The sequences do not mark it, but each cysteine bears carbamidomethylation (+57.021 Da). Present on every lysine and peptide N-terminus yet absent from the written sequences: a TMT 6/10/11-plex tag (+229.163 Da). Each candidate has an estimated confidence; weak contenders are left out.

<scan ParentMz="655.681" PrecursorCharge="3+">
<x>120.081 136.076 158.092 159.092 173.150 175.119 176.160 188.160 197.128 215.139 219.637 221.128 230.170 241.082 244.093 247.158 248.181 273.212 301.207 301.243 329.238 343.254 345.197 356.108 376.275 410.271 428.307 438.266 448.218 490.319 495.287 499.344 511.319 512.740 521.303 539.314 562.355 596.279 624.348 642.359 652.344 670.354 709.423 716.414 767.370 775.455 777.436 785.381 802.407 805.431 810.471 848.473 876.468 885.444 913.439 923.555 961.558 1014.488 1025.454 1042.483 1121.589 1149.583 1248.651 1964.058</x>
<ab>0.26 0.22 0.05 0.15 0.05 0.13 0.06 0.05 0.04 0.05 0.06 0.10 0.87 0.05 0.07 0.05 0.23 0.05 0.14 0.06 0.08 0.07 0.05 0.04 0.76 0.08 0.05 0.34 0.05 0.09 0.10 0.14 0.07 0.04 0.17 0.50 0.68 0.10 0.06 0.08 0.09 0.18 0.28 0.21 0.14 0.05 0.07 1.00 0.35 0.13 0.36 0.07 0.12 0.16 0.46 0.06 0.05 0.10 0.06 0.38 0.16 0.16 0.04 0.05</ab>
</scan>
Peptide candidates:
1. AHTMDQEITFWK	99%
PTMs: only the fixed ones
Bonds covered: 11 of 11
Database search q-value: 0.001
Neutral mass: 1964.021 Da
Peak labels:
785.381 → b5
230.170 → whole tag
376.275 → y1
562.355 → y2
539.314 → b3
913.439 → b6
1042.483 → b7
810.471 → y4
438.266 → b2
709.423 → y3
120.081 → immonium F
670.354 → b4
521.303 → b3-H2O
885.444 → a6
159.092 → immonium W
767.370 → b5-H2O
301.207 → b1
1014.488 → a7
652.344 → b4-H2O
642.359 → a4
410.271 → a2
511.319 → a3
244.093 → internal DQ
219.637 → b2++
923.555 → y5
1025.454 → b7-NH3
448.218 → b6-H2O++
273.212 → a1
215.139 → internal IT
512.740 → b7-H2O++
197.128 → internal IT-H2O

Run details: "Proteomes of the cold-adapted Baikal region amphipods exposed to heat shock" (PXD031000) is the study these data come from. Sample details: organism: Eulimnogammarus cyaneus; material: whole body; mixed conditions: heat shock (24.6 °C, 24 h), control 6 °C before and after exposition, pooled reference. Proteins were digested with trypsin. Analysis was carried out on Q Exactive. Fragment m/z values are singly charged equivalents where a charge could be assigned, and as recorded otherwise.